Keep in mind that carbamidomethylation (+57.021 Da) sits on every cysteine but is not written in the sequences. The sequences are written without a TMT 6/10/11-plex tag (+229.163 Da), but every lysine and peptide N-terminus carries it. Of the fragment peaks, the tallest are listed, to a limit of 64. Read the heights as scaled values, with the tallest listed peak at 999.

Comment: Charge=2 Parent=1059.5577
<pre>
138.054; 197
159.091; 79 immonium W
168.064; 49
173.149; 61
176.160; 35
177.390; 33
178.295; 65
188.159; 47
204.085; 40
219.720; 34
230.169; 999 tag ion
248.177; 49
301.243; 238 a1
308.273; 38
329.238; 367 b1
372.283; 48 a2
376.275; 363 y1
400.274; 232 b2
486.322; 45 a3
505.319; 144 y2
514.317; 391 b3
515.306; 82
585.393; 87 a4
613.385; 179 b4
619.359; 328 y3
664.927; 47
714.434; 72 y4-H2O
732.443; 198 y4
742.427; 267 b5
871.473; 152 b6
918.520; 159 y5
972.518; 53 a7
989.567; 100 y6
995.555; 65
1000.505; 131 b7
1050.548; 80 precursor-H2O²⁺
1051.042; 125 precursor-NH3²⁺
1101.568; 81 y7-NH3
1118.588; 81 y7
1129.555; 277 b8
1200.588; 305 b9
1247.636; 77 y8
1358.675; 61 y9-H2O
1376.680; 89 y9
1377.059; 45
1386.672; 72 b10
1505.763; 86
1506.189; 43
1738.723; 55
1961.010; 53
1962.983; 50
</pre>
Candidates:
1. VANVEEEEAWINEK (confidence 99%)
Modifications: only the fixed ones
Elemental formula: C88[13C]8H150N20[15N]2O31
Monoisotopic mass: 2117.1046 Da
Explained intensity: 83%
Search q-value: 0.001
Neutral mass: 2117.101 Da
Stretches of unproven order: none

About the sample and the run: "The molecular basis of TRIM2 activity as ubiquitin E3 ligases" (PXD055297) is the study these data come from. The study's record names Homo sapiens and Mus musculus. The sample: method: TMT isobaric labelling, high pH reversed-phase fractionation, nanoLC-MS/MS DDA; fraction: fraction 7. The peptides result from digestion with trypsin. Precursors were fragmented using HCD.